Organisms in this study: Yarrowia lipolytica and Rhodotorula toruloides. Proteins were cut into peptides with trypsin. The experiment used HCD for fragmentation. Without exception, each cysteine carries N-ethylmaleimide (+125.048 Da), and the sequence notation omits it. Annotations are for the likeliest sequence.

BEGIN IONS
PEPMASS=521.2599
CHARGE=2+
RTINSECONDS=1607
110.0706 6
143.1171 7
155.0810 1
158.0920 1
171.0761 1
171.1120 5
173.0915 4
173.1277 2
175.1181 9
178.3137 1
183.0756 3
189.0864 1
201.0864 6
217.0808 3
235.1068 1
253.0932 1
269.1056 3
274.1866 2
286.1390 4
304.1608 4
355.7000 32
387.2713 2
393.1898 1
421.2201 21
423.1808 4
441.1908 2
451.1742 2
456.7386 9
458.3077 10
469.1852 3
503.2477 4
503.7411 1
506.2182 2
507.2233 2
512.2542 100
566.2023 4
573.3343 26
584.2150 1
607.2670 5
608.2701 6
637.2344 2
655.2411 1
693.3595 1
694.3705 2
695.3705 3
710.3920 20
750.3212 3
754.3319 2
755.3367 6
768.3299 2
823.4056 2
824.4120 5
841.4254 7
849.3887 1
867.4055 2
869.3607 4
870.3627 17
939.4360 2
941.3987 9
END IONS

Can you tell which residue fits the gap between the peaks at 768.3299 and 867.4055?
That is a gap of 99.0756, so it matches valine (V) (residue mass 99.0684).

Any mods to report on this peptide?
No, none.

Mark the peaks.
p-H2O++ = 512.2542; y6++ = 355.7000; y5 = 573.3343; y7++ = 421.2201; y6 = 710.3920; y4 = 458.3077; y8++ = 456.7386; y1 = 175.1181; y7 = 841.4254; b2 = 201.0864; immonium H = 110.0706; y7-NH3 = 824.4120; a2 = 173.0915; b5-H2O = 566.2023; b2-H2O = 183.0756; b4 = 469.1852; b7-H2O = 750.3212; int MH = 269.1056; b4-H2O = 451.1742; y2 = 274.1866; y3 = 387.2713; b6-H2O = 637.2344; a4 = 441.1908; b7 = 768.3299; b8 = 867.4055; b5 = 584.2150; int HD = 253.0932; y6-NH3 = 693.3595; b8-H2O = 849.3887; y1-NH3 = 158.0920

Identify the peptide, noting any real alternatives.
EAMHDALVR (prob. 99%)

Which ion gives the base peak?
At m/z 512.2542 the ion is p-H2O++, which denotes the whole peptide after loss of water.

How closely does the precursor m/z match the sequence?
m/z calculated: 521.2609. Resulting error: -2.0 ppm.

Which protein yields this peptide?
P-loop containing nucleoside triphosphate hydrolase protein (AAT19DRAFT_12209, A0A2T0AFJ9, Rhodotorula toruloides), residues 443 to 451; it is shared, with other genes numbering 2.

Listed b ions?
b2, b4, b5, b7 and b8.